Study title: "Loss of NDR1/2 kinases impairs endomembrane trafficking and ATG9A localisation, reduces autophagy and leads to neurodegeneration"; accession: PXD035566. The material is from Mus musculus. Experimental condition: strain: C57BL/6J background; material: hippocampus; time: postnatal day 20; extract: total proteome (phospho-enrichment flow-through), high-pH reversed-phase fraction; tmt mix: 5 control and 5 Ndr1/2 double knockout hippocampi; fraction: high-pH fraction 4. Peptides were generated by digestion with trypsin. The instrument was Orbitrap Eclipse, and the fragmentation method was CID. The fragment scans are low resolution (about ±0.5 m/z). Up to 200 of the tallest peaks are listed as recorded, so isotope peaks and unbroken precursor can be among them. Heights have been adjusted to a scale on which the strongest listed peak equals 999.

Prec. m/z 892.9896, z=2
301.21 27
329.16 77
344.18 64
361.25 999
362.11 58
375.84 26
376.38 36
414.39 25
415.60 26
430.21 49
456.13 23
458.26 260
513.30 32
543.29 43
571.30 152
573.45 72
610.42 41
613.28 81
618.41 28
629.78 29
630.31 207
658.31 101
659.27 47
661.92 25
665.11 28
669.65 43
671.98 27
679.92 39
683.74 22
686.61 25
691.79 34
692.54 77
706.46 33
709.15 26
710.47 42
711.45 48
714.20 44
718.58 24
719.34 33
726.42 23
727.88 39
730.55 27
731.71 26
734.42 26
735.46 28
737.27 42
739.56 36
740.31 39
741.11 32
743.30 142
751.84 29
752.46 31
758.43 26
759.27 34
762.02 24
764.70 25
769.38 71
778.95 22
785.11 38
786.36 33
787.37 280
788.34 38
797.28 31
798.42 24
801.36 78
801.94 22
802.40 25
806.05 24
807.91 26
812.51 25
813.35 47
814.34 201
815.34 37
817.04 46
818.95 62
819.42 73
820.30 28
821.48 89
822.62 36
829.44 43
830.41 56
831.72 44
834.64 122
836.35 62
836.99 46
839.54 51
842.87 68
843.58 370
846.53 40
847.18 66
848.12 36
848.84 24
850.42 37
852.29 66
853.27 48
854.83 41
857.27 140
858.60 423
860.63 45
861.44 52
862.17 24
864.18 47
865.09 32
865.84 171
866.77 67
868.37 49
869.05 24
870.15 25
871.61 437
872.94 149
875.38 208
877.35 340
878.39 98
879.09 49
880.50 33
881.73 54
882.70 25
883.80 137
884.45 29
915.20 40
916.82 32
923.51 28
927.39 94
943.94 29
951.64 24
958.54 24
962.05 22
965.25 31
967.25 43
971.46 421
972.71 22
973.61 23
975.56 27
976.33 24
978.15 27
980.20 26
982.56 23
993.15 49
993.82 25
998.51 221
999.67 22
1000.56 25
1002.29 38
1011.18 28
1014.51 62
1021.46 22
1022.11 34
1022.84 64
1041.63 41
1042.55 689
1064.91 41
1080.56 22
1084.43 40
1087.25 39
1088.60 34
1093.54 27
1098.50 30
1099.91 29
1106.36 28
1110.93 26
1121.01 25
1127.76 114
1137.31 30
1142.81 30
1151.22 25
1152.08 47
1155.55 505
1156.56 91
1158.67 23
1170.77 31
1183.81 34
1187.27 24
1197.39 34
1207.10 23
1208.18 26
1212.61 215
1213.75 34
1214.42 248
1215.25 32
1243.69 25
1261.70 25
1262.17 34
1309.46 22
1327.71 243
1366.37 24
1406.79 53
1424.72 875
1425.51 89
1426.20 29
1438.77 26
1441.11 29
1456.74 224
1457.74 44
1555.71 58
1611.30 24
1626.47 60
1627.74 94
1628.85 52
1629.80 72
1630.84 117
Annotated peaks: 361.25 y2, 743.30 y6, 814.34 y7, 927.39 y8, 998.51 y9, 1214.42 y11, 1327.71 y12, 1456.74 y13, 329.16 b1, 458.26 b2, 571.30 b3, 658.31 b4, 787.37 b5, 858.60 b6, 971.46 b7, 1042.55 b8, 1155.55 b9, 1212.61 b10, 1424.72 b12, 613.28 y5-NH3, 769.38 b5-H2O, 301.21 a1, 430.21 a2, 543.29 a3, 830.41 a6, 630.31 y5 or a4, 883.80 precursor-H2O++, 362.11 y2 M+1, 659.27 b4 M+1, 788.34 b5 M+1, 815.34 y7 M+1, 999.67 y9 M+1, 1156.56 b9 M+1, 1213.75 b10 M+1, 1215.25 y11 M+1, 1457.74 y13 M+1
Proposed peptide: (tmt)-VELSEALALGPDWR (99%)
PTMs: a TMT 6/10/11-plex tag on the N-terminus | Molecular formula: C78[13C]4H130N19[15N]O24 | Error: -1.4 ppm | Organism: Mus musculus | Neutral mass: 1783.965 Da | Stretches of unproven order: P11-D12, W13-R14